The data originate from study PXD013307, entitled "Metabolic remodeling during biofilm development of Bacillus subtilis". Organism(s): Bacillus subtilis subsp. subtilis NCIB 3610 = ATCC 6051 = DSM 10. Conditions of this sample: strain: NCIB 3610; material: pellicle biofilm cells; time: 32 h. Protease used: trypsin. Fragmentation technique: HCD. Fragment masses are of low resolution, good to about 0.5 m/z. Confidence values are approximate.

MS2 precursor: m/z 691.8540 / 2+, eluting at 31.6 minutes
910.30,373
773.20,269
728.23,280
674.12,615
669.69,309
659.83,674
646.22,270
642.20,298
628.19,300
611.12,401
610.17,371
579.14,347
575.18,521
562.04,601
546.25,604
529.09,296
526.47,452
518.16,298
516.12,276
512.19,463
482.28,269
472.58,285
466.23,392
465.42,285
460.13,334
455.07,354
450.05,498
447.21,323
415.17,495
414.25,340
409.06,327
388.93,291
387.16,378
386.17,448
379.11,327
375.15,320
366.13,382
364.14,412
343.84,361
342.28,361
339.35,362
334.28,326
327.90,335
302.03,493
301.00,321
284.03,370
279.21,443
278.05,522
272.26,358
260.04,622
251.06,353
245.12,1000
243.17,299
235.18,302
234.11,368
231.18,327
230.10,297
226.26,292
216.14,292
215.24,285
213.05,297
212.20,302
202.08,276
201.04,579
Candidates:
#1 PM[Oxidation]VEHVVDEALK [0.99]
Molecular formula: C60H99N15O20S | Calculated monoisotopic mass: 1381.6912 Da | Precursor error: +1.7 ppm | Share of listed intensity explained: 18% | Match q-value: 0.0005 | From protein: Bifunctional protein GlmU (glmU, P14192) | Position in protein: 32-43 | Observed mass: 1381.693 Da | Order not fixed by the main ion series: P1-M2, V3-E4, E9-A10, L11-K12
Peak assignments:
* 260.04 = y2 +LK
* 460.13 = y4 +EA
* 575.18 = y5 +D
* 674.12 = y6 +V
* 773.20 = y7 +V
* 910.30 = y8 +H
* 245.12 = b2 +PM[Oxidation]
* 610.17 = b5 +VEH
* 243.17 = y2-17